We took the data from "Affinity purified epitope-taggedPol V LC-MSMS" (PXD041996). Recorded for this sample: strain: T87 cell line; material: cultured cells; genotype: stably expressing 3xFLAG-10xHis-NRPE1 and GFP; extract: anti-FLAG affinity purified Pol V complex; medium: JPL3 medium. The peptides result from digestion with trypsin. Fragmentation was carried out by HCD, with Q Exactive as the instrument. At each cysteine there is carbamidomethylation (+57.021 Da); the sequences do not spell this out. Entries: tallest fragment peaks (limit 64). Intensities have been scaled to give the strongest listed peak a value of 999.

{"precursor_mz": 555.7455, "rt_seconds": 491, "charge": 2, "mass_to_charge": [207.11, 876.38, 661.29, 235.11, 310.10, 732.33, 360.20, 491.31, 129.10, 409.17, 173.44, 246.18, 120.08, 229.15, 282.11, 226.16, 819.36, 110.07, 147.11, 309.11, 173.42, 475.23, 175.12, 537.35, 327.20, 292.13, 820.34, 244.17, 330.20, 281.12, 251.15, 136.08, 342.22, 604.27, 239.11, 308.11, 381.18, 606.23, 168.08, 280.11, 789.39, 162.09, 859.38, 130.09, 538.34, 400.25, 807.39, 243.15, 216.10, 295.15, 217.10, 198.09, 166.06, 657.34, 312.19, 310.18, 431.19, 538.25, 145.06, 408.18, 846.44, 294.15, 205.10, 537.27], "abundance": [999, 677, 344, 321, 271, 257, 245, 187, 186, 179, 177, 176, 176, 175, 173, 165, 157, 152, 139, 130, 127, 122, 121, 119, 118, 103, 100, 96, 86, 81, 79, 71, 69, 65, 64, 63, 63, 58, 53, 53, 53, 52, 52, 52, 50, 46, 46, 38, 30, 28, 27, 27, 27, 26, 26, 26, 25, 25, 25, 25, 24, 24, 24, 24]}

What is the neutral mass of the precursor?
1109.476 Da, i.e. (m/z − 1.00728) × 2.

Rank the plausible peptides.
1) SFGSAGEDGQR: high, 99%

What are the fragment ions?
175.12 y1 | 360.20 y3 | 475.23 y4 | 604.27 y5 | 661.29 y6 | 732.33 y7 | 819.36 y8 | 876.38 y9 | 235.11 b2 | 292.13 b3 | 217.10 b2-18 | 207.11 a2 | 145.06 GS internal | 198.09 GSA-18 internal | 205.10 FG internal | 216.10 GSA internal | 120.08 Imm-F

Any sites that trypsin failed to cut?
Missed sites: 0.

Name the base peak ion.
The ion at m/z 207.11 is a2, corresponding to the first 2 residues (SF), charge 1+, minus CO.